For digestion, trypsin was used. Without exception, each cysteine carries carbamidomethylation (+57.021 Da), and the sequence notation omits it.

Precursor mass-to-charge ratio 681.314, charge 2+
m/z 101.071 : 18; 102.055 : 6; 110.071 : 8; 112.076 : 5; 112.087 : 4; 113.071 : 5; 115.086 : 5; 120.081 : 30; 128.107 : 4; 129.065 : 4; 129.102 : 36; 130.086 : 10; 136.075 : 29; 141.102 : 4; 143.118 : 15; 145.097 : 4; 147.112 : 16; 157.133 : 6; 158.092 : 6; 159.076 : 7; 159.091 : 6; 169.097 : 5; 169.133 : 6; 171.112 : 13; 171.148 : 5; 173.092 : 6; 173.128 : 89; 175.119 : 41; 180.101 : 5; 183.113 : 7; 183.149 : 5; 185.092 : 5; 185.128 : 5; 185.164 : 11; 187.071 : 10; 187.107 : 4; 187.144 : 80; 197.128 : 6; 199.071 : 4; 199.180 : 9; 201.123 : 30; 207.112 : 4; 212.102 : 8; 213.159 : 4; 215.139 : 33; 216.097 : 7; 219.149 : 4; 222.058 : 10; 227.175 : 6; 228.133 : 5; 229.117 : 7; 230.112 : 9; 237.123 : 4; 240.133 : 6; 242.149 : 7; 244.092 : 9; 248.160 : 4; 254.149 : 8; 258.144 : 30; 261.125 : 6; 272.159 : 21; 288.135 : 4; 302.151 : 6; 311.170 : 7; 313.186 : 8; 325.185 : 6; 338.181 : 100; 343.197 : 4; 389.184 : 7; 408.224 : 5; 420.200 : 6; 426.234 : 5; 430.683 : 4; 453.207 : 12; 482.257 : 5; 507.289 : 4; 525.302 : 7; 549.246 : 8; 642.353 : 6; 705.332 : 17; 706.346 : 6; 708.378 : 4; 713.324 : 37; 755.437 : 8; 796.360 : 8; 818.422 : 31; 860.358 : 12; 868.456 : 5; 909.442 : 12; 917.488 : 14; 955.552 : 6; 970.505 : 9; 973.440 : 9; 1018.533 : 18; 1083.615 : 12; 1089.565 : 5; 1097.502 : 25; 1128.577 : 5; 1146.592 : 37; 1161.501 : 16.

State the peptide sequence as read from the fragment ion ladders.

A neutral mass of 1360.613 Da follows from the precursor at m/z 681.314 with charge 2+.

y ladder as read from the C-terminus, with water plus a proton (19.018) as the base:
y1 175.119: +156.101 = R
y2 338.181: +163.062 = Y
y3 453.207: +115.026 = possibly D
y5 713.324: +260.117 = maybe L/I + M(+15.99), or P + Y; order not shown
y6 860.358: +147.034 = M(+15.99)
y7 973.440: +113.082 = L/I
y9 1161.501: +188.061 = maybe G + M, or S + T; order not shown
From the final y ion to the full peptide (MH+): 200.12 = maybe L/I + S, or T + V; order not shown

b ladder, read from the N-terminal end, beginning with a proton (1.007):
b2 201.123: +200.116 = maybe L/I + S, or T + V; order not shown
b3 258.144: +57.021 = G
b4 389.184: +131.040 = M

So far the sequence reads [gap 200.116]GMLM(ox)[gap 260.117][gap 115.026]YR, with masses in place of the unread parts. Any L could be I.

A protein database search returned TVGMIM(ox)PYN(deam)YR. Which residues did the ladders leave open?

TV weighs 200.116, for the gap of 200.116.
PY weighs 260.116, for the gap of 260.117.
N(deam) weighs 115.027, for the gap of 115.026.
The peptide's calculated mass is 1360.616 Da.

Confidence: very high
Peak annotations: 175.119 = y1; 338.181 = y2; 453.207 = y3; 713.324 = y5; 860.358 = y6; 430.683 = y6^2; 973.440 = y7; 1161.501 = y9; 201.123 = b2; 258.144 = b3; 389.184 = b4; 158.092 = y1-NH3; 796.360 = y6-CH4SO; 909.442 = y7-CH4SO; 1097.502 = y9-CH4SO; 183.113 = b2-H2O; 240.133 = b3-H2O; 173.128 = a2; 288.135 = VGM internal; 302.151 = GMI internal; 112.087 = imm. R-NH3; 136.075 = imm. Y